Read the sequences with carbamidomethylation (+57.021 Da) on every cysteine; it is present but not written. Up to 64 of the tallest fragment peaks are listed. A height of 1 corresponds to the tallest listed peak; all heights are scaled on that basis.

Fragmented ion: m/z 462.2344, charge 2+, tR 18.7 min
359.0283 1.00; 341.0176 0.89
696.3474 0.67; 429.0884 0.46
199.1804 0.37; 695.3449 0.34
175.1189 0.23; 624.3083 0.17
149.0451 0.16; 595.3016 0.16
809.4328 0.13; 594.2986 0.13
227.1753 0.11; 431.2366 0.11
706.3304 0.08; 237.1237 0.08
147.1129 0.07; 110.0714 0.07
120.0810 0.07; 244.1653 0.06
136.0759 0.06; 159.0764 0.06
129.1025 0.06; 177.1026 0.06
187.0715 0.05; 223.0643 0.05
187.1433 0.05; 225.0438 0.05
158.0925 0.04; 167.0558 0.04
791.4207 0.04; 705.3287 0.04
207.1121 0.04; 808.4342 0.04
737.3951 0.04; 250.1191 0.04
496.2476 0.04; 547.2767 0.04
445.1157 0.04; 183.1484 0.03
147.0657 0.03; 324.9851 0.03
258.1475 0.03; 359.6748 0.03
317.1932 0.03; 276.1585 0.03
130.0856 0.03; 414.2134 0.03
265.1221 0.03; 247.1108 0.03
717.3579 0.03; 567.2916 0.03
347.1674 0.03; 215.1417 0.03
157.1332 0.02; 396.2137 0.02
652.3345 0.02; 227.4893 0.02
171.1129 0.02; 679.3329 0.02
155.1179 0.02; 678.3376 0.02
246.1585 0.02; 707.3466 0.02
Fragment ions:
175.12	y1
496.25	y4
567.29	y5
624.31	y6
737.40	y7
808.43	y8
187.07	b2
158.09	y1-NH3
396.21	y8-NH3^2
159.08	a2
136.08	immonium Y
Proposed sequence: DALGAYASR
Certainty: very likely, 90%
Calculated mass: 922.4508 Da
Error: +3.7 ppm
Explained intensity: 11%
Bond coverage: 6 of 8
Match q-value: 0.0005
Source protein: Tankyrase 1 binding protein 1 (TNKS1BP1, A0A3Q1N4H7)
Location: 1014-1022
Species: Bos taurus
Precursor neutral mass: 922.454 Da

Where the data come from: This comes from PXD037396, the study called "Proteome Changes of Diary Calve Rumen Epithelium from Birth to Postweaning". Species sampled: Bos taurus. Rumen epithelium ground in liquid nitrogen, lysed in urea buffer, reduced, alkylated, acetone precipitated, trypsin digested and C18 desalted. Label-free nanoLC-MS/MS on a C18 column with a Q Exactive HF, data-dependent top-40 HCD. Conditions of this sample: strain: Holstein; material: rumen epithelium. Proteolysis: trypsin. The instrument in this experiment was Q Exactive HF; ions were fragmented by HCD.